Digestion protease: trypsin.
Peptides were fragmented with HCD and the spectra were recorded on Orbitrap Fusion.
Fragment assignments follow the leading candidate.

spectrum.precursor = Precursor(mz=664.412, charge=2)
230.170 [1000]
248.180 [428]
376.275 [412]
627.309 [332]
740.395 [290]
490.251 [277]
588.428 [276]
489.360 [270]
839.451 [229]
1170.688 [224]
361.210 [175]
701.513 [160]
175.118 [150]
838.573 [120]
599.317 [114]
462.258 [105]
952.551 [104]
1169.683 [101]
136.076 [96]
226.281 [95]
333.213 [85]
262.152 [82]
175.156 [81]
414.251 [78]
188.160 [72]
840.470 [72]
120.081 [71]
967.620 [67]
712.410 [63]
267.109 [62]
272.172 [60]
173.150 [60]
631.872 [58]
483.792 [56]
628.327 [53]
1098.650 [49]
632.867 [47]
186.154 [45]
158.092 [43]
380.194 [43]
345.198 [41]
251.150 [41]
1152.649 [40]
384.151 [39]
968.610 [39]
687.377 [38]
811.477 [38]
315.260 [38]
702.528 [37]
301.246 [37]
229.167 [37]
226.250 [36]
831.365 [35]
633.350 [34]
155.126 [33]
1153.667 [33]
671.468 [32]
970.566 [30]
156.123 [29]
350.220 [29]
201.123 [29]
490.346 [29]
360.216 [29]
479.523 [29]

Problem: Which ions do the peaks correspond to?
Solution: {"y1+ +K(tmt)": 376.28, "y2+ +L": 489.36, "y3+ +V": 588.43, "y4+ +L": 701.51, "y5+ +H": 838.57, "y6+ +E": 967.62, "b1+ +(tmt)-M": 361.21, "b2+ +E": 490.25, "b3+ +H": 627.31, "b4+ +L": 740.40, "b5+ +V": 839.45, "b6+ +L": 952.55, "a1+": 333.21, "a2+": 462.26, "a3+": 599.32, "int. HL": 251.15, "int. EH": 267.11, "int. HLV": 350.22, "int. EHL": 380.19, "whole tag": 230.17}

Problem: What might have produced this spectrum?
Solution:
1. (tmt)-MEHLVLK(tmt) (firm)

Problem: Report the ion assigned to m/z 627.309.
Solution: mz=627.309; ion=b3+; description=the first 3 residues (MEH), charge 1+

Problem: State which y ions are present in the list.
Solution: y1, y2, y3, y4, y5 and y6.

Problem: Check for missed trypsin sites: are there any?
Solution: None were missed.